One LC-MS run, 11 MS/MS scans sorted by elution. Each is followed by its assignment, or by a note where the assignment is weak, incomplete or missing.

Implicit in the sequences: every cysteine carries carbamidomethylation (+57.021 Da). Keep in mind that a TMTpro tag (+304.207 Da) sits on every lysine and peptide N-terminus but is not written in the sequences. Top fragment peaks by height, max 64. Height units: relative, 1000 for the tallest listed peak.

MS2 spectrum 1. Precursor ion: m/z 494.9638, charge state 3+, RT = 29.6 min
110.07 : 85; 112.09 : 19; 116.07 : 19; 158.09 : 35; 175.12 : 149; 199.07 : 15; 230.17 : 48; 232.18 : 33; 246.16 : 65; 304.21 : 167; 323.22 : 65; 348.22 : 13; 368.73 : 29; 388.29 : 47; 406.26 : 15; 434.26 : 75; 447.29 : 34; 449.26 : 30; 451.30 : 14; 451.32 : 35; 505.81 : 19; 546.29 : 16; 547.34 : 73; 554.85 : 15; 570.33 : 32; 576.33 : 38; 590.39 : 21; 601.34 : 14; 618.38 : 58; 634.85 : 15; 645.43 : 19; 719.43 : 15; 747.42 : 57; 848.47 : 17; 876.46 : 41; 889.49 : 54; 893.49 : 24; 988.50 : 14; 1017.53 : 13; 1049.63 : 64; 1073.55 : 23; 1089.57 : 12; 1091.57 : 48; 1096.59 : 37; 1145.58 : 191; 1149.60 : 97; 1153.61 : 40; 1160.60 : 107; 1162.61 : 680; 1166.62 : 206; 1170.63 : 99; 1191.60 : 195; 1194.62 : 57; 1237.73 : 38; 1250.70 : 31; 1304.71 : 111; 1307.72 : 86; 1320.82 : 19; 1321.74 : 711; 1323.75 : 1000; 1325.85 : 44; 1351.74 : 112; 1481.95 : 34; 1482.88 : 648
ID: ELAEEKR (leaning, 75%); alternatively EIAEEKR (doubtful, 15%)
Mass alone cannot separate the I and L versions.
What each peak is, taking the likeliest candidate:
110.07 : 85 n/a; 112.09 : 19 Imm-R-17; 116.07 : 19 n/a; 158.09 : 35 y1-17; 175.12 : 149 y1; 199.07 : 15 n/a; 230.17 : 48 n/a; 232.18 : 33 n/a; 246.16 : 65 n/a; 304.21 : 167 y2^2; 323.22 : 65 n/a; 348.22 : 13 n/a; 368.73 : 29 y3^2; 388.29 : 47 n/a; 406.26 : 15 a1; 434.26 : 75 b1; 447.29 : 34 n/a; 449.26 : 30 n/a; 451.30 : 14 n/a; 451.32 : 35 n/a; 505.81 : 19 n/a; 546.29 : 16 n/a; 547.34 : 73 b2; 554.85 : 15 n/a; 570.33 : 32 n/a; 576.33 : 38 n/a; 590.39 : 21 n/a; 601.34 : 14 n/a; 618.38 : 58 b3; 634.85 : 15 n/a; 645.43 : 19 n/a; 719.43 : 15 y3-17; 747.42 : 57 b4; 848.47 : 17 y4-17; 876.46 : 41 b5; 889.49 : 54 n/a; 893.49 : 24 n/a; 988.50 : 14 n/a; 1017.53 : 13 n/a; 1049.63 : 64 y6; 1073.55 : 23 n/a; 1089.57 : 12 n/a; 1091.57 : 48 n/a; 1096.59 : 37 n/a; 1145.58 : 191 n/a; 1149.60 : 97 n/a; 1153.61 : 40 n/a; 1160.60 : 107 n/a; 1162.61 : 680 n/a; 1166.62 : 206 n/a; 1170.63 : 99 n/a; 1191.60 : 195 n/a; 1194.62 : 57 n/a; 1237.73 : 38 n/a; 1250.70 : 31 n/a; 1304.71 : 111 n/a; 1307.72 : 86 n/a; 1320.82 : 19 n/a; 1321.74 : 711 n/a; 1323.75 : 1000 n/a; 1325.85 : 44 n/a; 1351.74 : 112 n/a; 1481.95 : 34 n/a; 1482.88 : 648 p

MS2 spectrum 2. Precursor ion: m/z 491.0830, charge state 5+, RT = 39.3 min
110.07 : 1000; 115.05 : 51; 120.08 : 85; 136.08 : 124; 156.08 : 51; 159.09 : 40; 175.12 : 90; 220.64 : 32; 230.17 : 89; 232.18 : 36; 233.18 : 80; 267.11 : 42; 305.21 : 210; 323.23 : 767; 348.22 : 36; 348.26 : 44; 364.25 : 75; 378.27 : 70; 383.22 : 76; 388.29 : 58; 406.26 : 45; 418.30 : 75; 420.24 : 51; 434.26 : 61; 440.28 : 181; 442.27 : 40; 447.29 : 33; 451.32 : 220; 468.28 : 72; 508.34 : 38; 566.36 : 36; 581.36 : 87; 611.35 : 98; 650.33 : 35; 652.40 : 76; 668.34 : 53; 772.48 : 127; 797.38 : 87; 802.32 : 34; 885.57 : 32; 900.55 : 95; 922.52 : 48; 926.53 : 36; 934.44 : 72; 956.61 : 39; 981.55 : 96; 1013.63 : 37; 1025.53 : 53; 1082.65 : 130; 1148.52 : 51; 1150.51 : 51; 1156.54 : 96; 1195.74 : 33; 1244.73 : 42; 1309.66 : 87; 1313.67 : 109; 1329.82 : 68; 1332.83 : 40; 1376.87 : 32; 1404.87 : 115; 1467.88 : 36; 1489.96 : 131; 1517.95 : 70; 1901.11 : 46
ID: unassigned

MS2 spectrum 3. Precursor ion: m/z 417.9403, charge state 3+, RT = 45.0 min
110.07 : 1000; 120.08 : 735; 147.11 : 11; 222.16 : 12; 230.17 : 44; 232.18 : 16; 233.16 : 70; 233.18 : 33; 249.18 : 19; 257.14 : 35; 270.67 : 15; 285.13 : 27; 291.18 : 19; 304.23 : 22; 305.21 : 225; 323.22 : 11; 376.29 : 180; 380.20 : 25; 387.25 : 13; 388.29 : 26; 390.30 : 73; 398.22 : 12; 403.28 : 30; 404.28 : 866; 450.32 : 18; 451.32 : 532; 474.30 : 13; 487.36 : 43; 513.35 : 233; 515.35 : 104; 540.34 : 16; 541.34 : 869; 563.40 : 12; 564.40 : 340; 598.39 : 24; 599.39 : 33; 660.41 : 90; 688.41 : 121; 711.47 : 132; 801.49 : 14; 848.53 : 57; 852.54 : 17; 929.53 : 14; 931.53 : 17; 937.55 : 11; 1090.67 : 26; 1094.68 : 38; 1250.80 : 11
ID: no reliable match

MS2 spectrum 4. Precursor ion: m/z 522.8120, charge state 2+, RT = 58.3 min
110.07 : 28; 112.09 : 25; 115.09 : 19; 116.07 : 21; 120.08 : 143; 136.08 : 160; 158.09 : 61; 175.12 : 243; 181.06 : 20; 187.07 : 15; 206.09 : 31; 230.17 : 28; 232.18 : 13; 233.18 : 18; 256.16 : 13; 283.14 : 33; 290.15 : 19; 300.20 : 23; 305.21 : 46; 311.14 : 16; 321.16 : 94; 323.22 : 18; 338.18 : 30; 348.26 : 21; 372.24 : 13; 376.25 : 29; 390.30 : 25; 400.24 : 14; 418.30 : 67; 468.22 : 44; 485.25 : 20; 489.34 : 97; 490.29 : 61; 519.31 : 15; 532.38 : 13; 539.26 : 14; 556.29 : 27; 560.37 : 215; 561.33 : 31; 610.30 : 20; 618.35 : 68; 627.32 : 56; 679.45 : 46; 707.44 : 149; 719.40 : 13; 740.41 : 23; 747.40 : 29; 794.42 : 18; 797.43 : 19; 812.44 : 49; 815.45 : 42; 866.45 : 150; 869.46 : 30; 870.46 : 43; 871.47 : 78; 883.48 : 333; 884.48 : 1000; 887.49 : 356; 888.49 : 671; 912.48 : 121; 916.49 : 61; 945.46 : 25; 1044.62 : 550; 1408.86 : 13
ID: no reliable match

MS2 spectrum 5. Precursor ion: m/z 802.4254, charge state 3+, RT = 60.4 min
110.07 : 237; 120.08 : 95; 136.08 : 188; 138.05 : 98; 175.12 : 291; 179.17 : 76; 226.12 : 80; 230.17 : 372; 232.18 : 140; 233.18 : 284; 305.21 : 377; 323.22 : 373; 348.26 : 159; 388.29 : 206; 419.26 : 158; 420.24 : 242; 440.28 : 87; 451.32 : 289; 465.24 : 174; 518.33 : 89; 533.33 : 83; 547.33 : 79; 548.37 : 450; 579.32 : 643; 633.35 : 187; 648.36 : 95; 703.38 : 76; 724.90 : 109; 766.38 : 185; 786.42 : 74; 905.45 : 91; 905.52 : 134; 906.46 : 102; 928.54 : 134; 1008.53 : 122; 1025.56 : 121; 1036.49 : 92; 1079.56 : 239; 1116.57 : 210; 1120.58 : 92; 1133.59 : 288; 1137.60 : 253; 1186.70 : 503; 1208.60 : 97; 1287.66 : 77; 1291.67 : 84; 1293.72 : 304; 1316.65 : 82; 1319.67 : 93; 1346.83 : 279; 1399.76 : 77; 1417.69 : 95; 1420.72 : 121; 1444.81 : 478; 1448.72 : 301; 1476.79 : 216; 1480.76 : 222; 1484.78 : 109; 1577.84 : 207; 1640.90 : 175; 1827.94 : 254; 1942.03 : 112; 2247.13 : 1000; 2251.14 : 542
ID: CVSDKEALEADLYQR (doubtful, 35%)
What each peak is:
110.07 : 237 n/a; 120.08 : 95 n/a; 136.08 : 188 Imm-Y; 138.05 : 98 n/a; 175.12 : 291 y1; 179.17 : 76 n/a; 226.12 : 80 n/a; 230.17 : 372 n/a; 232.18 : 140 n/a; 233.18 : 284 n/a; 305.21 : 377 tag ion; 323.22 : 373 n/a; 348.26 : 159 n/a; 388.29 : 206 n/a; 419.26 : 158 n/a; 420.24 : 242 n/a; 440.28 : 87 n/a; 451.32 : 289 n/a; 465.24 : 174 b1; 518.33 : 89 n/a; 533.33 : 83 n/a; 547.33 : 79 n/a; 548.37 : 450 n/a; 579.32 : 643 y4; 633.35 : 187 n/a; 648.36 : 95 n/a; 703.38 : 76 n/a; 724.90 : 109 n/a; 766.38 : 185 b4; 786.42 : 74 n/a; 905.45 : 91 b11-17^2; 905.52 : 134 n/a; 906.46 : 102 n/a; 928.54 : 134 n/a; 1008.53 : 122 n/a; 1025.56 : 121 n/a; 1036.49 : 92 n/a; 1079.56 : 239 n/a; 1116.57 : 210 n/a; 1120.58 : 92 n/a; 1133.59 : 288 n/a; 1137.60 : 253 n/a; 1186.70 : 503 n/a; 1208.60 : 97 n/a; 1287.66 : 77 n/a; 1291.67 : 84 n/a; 1293.72 : 304 n/a; 1316.65 : 82 n/a; 1319.67 : 93 n/a; 1346.83 : 279 n/a; 1399.76 : 77 n/a; 1417.69 : 95 n/a; 1420.72 : 121 n/a; 1444.81 : 478 n/a; 1448.72 : 301 n/a; 1476.79 : 216 n/a; 1480.76 : 222 n/a; 1484.78 : 109 n/a; 1577.84 : 207 n/a; 1640.90 : 175 b9; 1827.94 : 254 n/a; 1942.03 : 112 n/a; 2247.13 : 1000 n/a; 2251.14 : 542 n/a

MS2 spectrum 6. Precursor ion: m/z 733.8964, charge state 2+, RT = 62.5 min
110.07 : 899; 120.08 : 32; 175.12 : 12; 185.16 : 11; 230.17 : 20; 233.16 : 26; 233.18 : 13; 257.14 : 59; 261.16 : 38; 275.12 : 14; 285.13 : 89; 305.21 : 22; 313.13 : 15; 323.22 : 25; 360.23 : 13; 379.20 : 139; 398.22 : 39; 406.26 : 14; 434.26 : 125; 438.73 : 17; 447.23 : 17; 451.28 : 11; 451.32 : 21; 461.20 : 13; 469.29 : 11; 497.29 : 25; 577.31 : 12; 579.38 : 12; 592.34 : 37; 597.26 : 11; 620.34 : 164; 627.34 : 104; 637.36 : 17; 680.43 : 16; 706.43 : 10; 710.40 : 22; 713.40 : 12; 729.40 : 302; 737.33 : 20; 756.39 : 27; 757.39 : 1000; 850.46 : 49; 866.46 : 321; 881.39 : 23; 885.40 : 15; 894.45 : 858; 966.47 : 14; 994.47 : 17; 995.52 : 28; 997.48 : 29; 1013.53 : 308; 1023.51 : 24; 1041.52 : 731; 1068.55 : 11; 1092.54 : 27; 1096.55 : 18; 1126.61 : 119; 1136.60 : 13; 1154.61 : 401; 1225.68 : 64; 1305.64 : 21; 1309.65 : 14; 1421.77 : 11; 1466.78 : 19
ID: unassigned

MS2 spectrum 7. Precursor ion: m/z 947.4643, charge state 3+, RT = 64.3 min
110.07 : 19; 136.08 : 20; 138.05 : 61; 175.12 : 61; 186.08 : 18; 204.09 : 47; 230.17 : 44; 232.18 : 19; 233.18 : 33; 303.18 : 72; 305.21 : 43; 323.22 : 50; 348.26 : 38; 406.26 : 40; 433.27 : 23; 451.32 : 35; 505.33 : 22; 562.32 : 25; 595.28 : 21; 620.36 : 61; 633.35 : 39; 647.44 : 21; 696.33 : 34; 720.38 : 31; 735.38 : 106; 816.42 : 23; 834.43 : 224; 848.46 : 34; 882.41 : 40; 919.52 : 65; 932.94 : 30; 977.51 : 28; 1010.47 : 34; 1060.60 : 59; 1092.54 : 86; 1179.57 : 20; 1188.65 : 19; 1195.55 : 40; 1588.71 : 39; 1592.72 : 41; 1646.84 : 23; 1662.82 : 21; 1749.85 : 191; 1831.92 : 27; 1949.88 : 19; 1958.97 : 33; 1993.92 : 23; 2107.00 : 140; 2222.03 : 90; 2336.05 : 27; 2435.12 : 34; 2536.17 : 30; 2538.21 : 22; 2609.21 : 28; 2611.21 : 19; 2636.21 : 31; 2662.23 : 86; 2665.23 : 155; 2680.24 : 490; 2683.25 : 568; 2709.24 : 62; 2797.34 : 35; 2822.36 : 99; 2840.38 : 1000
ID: no peptide assigned

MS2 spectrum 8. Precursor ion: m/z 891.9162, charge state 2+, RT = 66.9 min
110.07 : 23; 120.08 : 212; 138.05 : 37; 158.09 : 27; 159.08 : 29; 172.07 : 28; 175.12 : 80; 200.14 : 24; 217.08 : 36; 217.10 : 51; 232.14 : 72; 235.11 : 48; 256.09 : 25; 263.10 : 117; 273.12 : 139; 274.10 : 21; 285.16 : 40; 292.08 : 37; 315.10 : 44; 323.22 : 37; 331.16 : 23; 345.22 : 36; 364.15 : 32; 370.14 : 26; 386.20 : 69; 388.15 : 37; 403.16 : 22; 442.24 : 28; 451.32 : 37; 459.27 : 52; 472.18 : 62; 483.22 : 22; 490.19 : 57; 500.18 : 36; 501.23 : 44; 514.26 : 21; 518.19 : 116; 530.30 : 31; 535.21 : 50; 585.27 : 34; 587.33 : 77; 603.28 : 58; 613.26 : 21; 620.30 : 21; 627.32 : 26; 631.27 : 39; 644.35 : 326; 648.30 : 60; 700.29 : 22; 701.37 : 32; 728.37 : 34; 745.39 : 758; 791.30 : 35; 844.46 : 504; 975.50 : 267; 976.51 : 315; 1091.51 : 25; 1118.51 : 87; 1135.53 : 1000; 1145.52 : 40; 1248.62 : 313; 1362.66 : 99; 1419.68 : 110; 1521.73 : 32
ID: no reliable match

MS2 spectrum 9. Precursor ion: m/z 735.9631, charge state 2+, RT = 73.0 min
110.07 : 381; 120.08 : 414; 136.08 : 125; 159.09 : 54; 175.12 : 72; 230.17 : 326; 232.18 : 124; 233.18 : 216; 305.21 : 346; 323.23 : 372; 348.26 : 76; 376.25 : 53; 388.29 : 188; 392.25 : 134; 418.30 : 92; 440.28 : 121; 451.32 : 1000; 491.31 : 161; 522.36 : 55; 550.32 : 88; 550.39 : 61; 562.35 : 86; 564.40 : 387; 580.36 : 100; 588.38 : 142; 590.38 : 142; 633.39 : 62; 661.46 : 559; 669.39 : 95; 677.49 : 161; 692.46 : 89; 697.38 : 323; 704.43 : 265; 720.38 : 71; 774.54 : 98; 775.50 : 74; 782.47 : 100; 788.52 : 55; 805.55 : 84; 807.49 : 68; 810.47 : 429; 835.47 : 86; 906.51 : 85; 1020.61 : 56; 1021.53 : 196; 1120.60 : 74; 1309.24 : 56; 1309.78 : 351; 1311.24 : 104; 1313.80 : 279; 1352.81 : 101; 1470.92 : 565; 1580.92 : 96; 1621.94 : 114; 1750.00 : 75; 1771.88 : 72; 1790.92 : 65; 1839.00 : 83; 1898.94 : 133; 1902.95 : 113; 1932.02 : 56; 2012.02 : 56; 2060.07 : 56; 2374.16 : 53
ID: GSTFLPLK (leaning, 70%); alternatively SGTFLPLK (doubtful, 5%)
These differ by one swap of neighbours.
What each peak is, taking the likeliest candidate:
110.07 : 381 n/a; 120.08 : 414 Imm-F; 136.08 : 125 n/a; 159.09 : 54 n/a; 175.12 : 72 n/a; 230.17 : 326 n/a; 232.18 : 124 n/a; 233.18 : 216 n/a; 305.21 : 346 tag ion; 323.23 : 372 n/a; 348.26 : 76 n/a; 376.25 : 53 n/a; 388.29 : 188 n/a; 392.25 : 134 n/a; 418.30 : 92 n/a; 440.28 : 121 n/a; 451.32 : 1000 y1; 491.31 : 161 n/a; 522.36 : 55 n/a; 550.32 : 88 b3; 550.39 : 61 n/a; 562.35 : 86 n/a; 564.40 : 387 y2; 580.36 : 100 n/a; 588.38 : 142 n/a; 590.38 : 142 n/a; 633.39 : 62 n/a; 661.46 : 559 y3; 669.39 : 95 a4; 677.49 : 161 n/a; 692.46 : 89 n/a; 697.38 : 323 b4; 704.43 : 265 n/a; 720.38 : 71 n/a; 774.54 : 98 y4; 775.50 : 74 n/a; 782.47 : 100 a5; 788.52 : 55 n/a; 805.55 : 84 n/a; 807.49 : 68 n/a; 810.47 : 429 b5; 835.47 : 86 n/a; 906.51 : 85 n/a; 1020.61 : 56 b7; 1021.53 : 196 n/a; 1120.60 : 74 n/a; 1309.24 : 56 n/a; 1309.78 : 351 n/a; 1311.24 : 104 n/a; 1313.80 : 279 n/a; 1352.81 : 101 n/a; 1470.92 : 565 p; 1580.92 : 96 n/a; 1621.94 : 114 n/a; 1750.00 : 75 n/a; 1771.88 : 72 n/a; 1790.92 : 65 n/a; 1839.00 : 83 n/a; 1898.94 : 133 n/a; 1902.95 : 113 n/a; 1932.02 : 56 n/a; 2012.02 : 56 n/a; 2060.07 : 56 n/a; 2374.16 : 53 n/a

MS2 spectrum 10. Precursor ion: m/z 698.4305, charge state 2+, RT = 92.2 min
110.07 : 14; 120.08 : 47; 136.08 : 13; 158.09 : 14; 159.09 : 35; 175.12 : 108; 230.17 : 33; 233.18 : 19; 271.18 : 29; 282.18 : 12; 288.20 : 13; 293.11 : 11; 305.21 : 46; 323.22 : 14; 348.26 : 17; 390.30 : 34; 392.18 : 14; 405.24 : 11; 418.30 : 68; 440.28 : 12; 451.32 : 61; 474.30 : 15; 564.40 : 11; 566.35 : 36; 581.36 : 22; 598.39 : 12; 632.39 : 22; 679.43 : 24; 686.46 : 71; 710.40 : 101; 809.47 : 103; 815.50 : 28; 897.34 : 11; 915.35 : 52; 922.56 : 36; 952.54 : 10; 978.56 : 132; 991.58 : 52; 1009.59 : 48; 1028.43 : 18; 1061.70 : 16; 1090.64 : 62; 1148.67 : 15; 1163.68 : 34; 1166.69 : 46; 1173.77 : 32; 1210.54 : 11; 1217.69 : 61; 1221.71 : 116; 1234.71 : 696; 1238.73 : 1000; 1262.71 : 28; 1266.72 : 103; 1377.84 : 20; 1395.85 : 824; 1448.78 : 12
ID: none found

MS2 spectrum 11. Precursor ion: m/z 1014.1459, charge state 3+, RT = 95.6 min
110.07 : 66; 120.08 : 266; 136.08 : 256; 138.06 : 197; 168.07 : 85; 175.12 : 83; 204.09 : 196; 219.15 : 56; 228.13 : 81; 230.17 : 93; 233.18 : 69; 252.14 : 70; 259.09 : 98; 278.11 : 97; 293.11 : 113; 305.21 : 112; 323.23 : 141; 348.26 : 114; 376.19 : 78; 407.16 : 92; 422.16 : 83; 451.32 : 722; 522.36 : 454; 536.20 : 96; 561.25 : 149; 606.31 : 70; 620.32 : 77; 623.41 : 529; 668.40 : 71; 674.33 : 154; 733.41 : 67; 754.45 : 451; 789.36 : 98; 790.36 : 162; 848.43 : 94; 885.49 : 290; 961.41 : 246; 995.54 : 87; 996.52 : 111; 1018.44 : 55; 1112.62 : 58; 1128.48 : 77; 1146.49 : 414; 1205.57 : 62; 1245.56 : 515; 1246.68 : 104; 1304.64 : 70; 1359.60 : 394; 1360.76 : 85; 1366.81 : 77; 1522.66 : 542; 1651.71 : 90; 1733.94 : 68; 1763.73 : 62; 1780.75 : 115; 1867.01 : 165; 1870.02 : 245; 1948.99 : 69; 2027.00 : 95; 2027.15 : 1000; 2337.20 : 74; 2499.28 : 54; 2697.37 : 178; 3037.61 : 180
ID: not identified

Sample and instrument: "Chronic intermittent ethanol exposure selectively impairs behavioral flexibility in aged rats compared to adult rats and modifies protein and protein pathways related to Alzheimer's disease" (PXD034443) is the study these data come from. The sample material stems from Rattus norvegicus. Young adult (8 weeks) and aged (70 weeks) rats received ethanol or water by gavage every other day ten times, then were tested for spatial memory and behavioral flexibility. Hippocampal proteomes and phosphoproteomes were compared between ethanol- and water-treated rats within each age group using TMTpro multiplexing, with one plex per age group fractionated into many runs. Sample conditions: material: hippocampus; time: aged (70 weeks old at start); tmt mix: ethanol gavage and water gavage rats; fraction: 19. Proteins were digested with trypsin. Source instrument: Q Exactive HF.